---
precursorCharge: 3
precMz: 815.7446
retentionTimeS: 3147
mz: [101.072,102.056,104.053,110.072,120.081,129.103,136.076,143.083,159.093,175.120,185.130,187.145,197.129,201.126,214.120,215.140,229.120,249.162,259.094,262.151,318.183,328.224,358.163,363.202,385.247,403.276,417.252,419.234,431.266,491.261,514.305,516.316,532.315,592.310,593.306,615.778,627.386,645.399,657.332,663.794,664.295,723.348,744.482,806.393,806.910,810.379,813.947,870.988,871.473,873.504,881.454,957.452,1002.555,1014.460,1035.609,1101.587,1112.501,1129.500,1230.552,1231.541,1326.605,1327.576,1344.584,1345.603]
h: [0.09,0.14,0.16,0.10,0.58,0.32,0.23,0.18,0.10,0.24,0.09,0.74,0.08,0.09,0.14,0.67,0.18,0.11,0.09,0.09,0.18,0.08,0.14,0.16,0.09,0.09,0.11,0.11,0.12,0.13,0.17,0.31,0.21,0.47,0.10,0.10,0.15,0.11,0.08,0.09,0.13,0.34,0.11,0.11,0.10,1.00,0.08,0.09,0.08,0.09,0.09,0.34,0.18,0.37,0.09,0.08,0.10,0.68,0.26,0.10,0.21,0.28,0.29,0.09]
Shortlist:
1. TLLGFIVEEVNTN[Deamidated]GFSMTQTSR	confident
Mods: deamidation on N13; Elemental formula: C106H169N27O37S; Calculated monoisotopic mass: 2444.1893 Da; Mass error: +9.2 ppm; Share of listed intensity explained: 75%; Backbone bonds with an ion: 19 of 21; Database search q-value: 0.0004
Peak annotations: 810.379 -> y7, 187.145 -> a2, 1129.500 -> y10, 215.140 -> b2, 120.081 -> imm F, 592.310 -> y5, 1014.460 -> y9, 723.348 -> y6, 957.452 -> y8, 1344.584 -> y12, 1327.576 -> y12-NH3, 1230.552 -> y11, 175.120 -> y1, 532.315 -> b5, 318.183 -> LGF internal, 1002.555 -> b9, 229.120 -> VE internal, 514.305 -> b5-H2O, 363.202 -> y3, 104.053 -> imm M, 627.386 -> b6-H2O, 358.163 -> VEE internal, 102.056 -> imm E, 214.120 -> VN internal, 491.261 -> y4, 664.295 -> y12-H2O 2+ isotope, 431.266 -> LLGF internal, 417.252 -> GFIV internal, 645.399 -> b6, 615.778 -> y11 2+, 873.504 -> b8, 262.151 -> y2, 385.247 -> b4, 663.794 -> y12-H2O 2+, 201.126 -> VE-CO internal, 259.094 -> EE internal, 101.072 -> imm Q, 328.224 -> b3, 197.129 -> b2-H2O

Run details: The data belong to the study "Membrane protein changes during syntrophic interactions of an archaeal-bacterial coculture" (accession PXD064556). Organisms in this study: Nitratidesulfovibrio vulgaris str. Hildenborough and Methanococcus maripaludis S2. Experimental condition: material: whole cells; medium: CCMA medium, anaerobic, 37 °C; time: stationary phase. Enzymatic digestion was performed using trypsin. Instrument: Orbitrap Exploris 480; fragmentation: HCD.